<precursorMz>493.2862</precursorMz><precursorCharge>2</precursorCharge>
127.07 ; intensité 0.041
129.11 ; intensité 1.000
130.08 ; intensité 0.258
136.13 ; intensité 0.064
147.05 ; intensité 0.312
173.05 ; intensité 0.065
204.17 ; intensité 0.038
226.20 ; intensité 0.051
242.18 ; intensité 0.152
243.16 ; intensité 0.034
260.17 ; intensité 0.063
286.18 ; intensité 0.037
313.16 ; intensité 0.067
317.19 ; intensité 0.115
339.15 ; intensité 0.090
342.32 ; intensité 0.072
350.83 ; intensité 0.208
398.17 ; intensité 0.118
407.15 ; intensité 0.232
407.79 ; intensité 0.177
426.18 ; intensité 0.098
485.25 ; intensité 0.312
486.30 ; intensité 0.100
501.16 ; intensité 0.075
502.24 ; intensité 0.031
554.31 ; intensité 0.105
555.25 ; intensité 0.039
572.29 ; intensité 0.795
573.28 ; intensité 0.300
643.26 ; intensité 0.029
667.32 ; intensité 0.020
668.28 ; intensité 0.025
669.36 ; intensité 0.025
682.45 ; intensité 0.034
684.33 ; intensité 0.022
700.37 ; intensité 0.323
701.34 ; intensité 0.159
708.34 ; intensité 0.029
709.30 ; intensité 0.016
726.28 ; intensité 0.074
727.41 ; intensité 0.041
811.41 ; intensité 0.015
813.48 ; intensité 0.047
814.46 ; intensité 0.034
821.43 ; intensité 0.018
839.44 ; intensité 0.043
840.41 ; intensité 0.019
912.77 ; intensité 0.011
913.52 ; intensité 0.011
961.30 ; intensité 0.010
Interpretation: GDLKSPAGLK (prob. 0.99)
Mods: none; Formula: C43H76N12O14; Calculated mass: 984.5604 Da; Error: -2.6 ppm; Backbone bonds with an ion: 7 of 9; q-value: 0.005; Measured neutral mass: 984.558 Da; Termini: one end was not made by the enzyme; Residues the ladder does not order: G1-D2, P6-A7
Assignments: 147.05 is y1 +K, 260.17 is y2 +L, 317.19 is y3 +G, 485.25 is y5 +PA, 572.29 is y6 +S, 700.37 is y7 +K, 350.83 is y7++, 813.48 is y8 +L, 407.15 is y8++, 173.05 is b2 +GD, 286.18 is b3 +L, 501.16 is b5 +KS, 726.28 is b8 +PAG, 839.44 is b9 +L, 129.11 is y1-H2O, 242.18 is y2-H2O, 554.31 is y6-H2O, 682.45 is y7-H2O, 398.17 is y8-H2O++, 708.34 is b8-H2O, 821.43 is b9-H2O, 486.30 is y5 13C, 502.24 is b5 13C, 573.28 is y6 13C, 701.34 is y7 13C, 727.41 is b8 13C, 840.41 is b9 13C

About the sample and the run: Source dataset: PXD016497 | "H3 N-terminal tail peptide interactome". Organism: Xenopus laevis. The sample: material: egg extract; extract: biotinylated H3.3 N-terminal tail peptide pull-down, streptavidin beads. Enzyme: trypsin. Mass spectrometer: Orbitrap Fusion. Fragmentation method: HCD. The fragment scans are low resolution (about ±0.5 m/z).